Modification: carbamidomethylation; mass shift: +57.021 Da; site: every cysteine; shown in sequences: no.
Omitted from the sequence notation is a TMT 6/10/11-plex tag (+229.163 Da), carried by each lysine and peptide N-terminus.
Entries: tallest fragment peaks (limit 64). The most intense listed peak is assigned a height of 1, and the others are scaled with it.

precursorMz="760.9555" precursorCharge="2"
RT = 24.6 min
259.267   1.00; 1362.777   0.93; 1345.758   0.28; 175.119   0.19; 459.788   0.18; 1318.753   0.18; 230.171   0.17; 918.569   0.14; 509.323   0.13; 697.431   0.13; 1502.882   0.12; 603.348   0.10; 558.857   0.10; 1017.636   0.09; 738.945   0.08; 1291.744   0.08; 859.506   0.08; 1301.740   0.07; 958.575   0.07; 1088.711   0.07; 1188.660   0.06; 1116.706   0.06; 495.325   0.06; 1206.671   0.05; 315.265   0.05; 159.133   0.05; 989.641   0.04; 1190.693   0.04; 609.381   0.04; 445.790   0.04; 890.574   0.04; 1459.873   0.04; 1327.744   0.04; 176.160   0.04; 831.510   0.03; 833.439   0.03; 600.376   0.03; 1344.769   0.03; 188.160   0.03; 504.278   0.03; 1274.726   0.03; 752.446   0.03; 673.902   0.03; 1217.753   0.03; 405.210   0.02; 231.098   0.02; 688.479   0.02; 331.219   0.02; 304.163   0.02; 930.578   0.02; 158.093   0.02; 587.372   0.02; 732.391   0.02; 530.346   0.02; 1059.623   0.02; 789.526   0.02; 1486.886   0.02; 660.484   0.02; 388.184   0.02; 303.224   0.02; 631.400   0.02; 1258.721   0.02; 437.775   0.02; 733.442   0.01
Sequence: TKTEVVTER
Probability: 0.99
Could also be: -
Chemical formula: C60[13C]8H119N15[15N]2O21 | Theoretical neutral mass: 1519.8976 Da | Matched intensity: 32% | Bond coverage: 8 of 8 | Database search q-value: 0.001 | Protein's organism: Bacillus subtilis | Termini: one end was not made by the enzyme
Annotation: 175.119 = y1; 459.788 = b4^2; 230.171 = cleaved tag; 918.569 = b4; 509.323 = b5^2; 603.348 = y5; 558.857 = b6^2; 1017.636 = b5; 1088.711 = a6; 1116.706 = b6; 989.641 = a5; 1190.693 = y8; 609.381 = b7^2; 890.574 = a4; 833.439 = y7; 600.376 = b7-H2O^2; 504.278 = y4; 752.446 = p-NH3^2; 673.902 = b8^2; 1217.753 = b7; 405.210 = y3; 688.479 = b2; 331.219 = b1; 304.163 = y2; 158.093 = y1-NH3; 732.391 = y6; 789.526 = b3; 660.484 = a2; 388.184 = y3-NH3; 303.224 = a1

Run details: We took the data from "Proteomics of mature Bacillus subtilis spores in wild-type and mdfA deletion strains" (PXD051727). Sample organism: Bacillus subtilis PY79. Conditions of this sample: strain: PY79; material: mature spores; extract: high pH reversed-phase peptide fraction; fraction: 3. Cleavage enzyme: trypsin. For these measurements the instrument was Orbitrap Fusion.